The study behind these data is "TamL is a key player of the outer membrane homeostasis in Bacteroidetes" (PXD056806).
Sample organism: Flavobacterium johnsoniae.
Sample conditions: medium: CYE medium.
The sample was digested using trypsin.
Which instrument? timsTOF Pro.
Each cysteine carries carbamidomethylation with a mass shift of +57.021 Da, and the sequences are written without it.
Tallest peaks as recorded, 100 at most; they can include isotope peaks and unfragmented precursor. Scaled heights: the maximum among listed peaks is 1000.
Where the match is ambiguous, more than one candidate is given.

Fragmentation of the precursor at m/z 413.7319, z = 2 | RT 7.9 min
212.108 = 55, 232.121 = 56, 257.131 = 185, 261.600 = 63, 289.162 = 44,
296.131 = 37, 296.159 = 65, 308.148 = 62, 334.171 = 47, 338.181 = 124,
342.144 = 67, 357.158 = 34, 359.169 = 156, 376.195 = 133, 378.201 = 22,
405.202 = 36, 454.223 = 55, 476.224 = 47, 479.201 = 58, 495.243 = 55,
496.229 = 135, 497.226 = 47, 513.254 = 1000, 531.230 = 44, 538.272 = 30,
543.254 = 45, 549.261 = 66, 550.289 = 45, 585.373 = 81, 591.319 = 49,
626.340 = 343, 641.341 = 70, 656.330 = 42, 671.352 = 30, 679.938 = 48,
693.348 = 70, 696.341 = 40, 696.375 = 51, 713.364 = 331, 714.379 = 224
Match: LSIHSNR
Match probability: 99%
Other candidates: nothing close
Modifications: none | Calculated mass: 825.4457 Da | Mass error: +4.3 ppm | Share of listed intensity explained: 61% | Backbone bonds with an ion: 5 of 6 | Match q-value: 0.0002 | Observed mass: 825.449 Da | Residues whose order the peaks leave open: N6-R7
Marked peaks:
289.162: y2+
376.195: y3+
513.254: y4+
257.131: y4++
626.340: y5+
713.364: y6+
359.169: y3-NH3+
495.243: y4-H2O+
496.229: y4-NH3+
696.341: y6-NH3+
338.181: int SIH